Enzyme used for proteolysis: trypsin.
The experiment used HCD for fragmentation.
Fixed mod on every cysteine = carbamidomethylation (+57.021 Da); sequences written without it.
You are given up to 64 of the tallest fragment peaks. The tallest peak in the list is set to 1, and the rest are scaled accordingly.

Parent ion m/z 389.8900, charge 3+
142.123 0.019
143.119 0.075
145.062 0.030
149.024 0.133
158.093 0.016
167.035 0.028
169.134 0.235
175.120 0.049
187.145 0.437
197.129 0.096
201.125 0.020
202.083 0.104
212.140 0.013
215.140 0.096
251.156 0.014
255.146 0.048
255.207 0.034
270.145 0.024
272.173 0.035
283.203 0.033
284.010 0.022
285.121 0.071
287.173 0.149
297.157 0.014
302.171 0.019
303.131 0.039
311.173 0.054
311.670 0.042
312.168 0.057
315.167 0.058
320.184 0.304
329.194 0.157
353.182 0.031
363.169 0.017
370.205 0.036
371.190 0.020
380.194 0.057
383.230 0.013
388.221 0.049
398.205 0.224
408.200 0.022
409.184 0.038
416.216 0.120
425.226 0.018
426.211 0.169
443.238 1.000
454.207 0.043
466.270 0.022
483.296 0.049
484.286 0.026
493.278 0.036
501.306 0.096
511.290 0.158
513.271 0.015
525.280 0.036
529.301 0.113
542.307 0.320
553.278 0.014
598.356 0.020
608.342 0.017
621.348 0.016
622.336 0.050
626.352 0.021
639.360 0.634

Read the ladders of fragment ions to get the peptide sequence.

The precursor at m/z 389.8900 with charge 3+ has a neutral mass of 1166.648 Da.

y series, C-terminal residue first, counted from water plus a proton (19.018):
y1 175.120: +156.102 = R
y2 272.173: +97.053 = P
y3 329.194: +57.021 = G
y4 443.238: +114.044 = N
y5 542.307: +99.069 = V
y6 639.360: +97.053 = P
From the end of the y ladder to the whole peptide (MH+): 528.30 = a stretch that the mass alone does not identify

Take a proton (1.007) as the start and read the b series from the N-terminus:
b2 215.140: +214.133 = a gap, perhaps L/I + T
b3 302.171: +87.031 = S
b ion 416.216: +114.045 = a gap consistent with N, or G + G
b ion 529.301: +113.085 = L/I
b ion 626.352: +97.051 = P

That gives {214.133}S{114.045}LPVNGPR; these steps do not settle the rest. Any L could be I.

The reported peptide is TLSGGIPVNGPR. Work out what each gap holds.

Gap 214.133 -> TL (214.132)
Gap 114.045 -> GG (114.043)
Peptide mass: 1166.641 Da (calculated).

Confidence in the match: 0.99
Assigned peaks:
internal SG: 145.062
y1-NH3: 158.093
y1: 175.120
a2: 187.145
b2-H2O: 197.129
internal LS: 201.125
internal SGG: 202.083
b2: 215.140
y2-NH3: 255.146
y2: 272.173
b3: 302.171
internal PVN: 311.173
y6-NH3^2: 311.670
y3-NH3: 312.168
internal LSGG: 315.167
y6^2: 320.184
y3: 329.194
a5: 388.221
b5-H2O: 398.205
b5: 416.216
y4-H2O: 425.226
y4-NH3: 426.211
y4: 443.238
a6: 501.306
b6-H2O: 511.290
y5-NH3: 525.280
b6: 529.301
y5: 542.307
a7: 598.356
b7-H2O: 608.342
y6-NH3: 622.336
b7: 626.352
y6: 639.360